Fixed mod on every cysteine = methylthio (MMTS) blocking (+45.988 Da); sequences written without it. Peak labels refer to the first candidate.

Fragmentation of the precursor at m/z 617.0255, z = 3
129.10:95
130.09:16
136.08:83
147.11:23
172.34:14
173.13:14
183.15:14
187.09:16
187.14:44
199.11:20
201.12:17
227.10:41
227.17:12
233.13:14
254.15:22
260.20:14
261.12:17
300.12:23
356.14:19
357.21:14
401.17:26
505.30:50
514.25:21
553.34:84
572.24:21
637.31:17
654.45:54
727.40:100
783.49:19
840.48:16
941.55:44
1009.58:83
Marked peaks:
mz,ion
129.10,y1-H2O
130.09,y1-NH3
147.11,y1
187.14,y3 2+
260.20,y2
356.14,int. PEE
401.17,int. PSSE
505.30,y9 2+
514.25,int. PSSEI
654.45,y6
727.40,b7
783.49,y7
840.48,b8
1009.58,y9
What it could be:
#1 KVVPSSEIPEEPAILIK - 90%
Mods: none; Chemical formula: C85H145N19O26; Precursor mass error: -3.3 ppm; Bond coverage: 7 of 16; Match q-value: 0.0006

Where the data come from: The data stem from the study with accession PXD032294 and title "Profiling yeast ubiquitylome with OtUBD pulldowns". Taxonomy: Saccharomyces cerevisiae. Recorded for this sample: material: whole cell lysate, affinity pulldown eluate; medium: YPD; time: mid-exponential phase. Protease: trypsin. The data come from Q Exactive.